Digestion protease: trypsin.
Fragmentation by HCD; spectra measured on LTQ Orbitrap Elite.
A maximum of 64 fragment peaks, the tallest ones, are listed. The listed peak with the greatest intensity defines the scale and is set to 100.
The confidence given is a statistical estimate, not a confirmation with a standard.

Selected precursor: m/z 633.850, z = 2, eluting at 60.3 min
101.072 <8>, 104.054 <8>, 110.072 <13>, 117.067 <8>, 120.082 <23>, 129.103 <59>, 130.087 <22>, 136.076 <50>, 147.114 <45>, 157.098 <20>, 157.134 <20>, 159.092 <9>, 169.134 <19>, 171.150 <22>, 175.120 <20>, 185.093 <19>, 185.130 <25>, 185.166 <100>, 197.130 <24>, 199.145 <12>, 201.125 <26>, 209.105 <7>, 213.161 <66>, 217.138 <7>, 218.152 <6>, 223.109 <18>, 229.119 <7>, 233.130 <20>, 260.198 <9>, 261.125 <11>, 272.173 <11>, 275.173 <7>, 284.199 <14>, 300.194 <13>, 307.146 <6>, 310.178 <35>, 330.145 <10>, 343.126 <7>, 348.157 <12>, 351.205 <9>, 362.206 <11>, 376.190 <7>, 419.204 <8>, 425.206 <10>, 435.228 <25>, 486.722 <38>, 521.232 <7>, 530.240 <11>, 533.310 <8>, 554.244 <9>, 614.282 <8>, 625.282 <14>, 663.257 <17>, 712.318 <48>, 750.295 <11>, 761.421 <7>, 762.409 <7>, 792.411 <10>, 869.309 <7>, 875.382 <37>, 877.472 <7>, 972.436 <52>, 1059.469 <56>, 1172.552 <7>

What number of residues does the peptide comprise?
It has 11 residues.

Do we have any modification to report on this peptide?
Nope.

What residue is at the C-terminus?
K (lysine).

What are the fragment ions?
ion	m/z
y1 +K	147.114
y2 +A	218.152
y3 +G	275.173
y4 +S	362.206
b3 +FRD	419.204
b6 +PYL	792.411
y1-H2O	129.103
y1-NH3	130.087
y2-NH3	201.125
imm. F	120.082
imm. Y	136.076

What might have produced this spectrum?
FRDPYLISGAK
Match confidence: 0.99

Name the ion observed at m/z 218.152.
m/z 218.152: y2, the last 2 residues (AK), charge 1+.

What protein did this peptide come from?
Calcium-transporting ATPase (PMC1, Q5AJ65), residues 330 to 340.

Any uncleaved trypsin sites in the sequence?
The sequence shows 1: after R2.

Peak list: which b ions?
b3 and b6.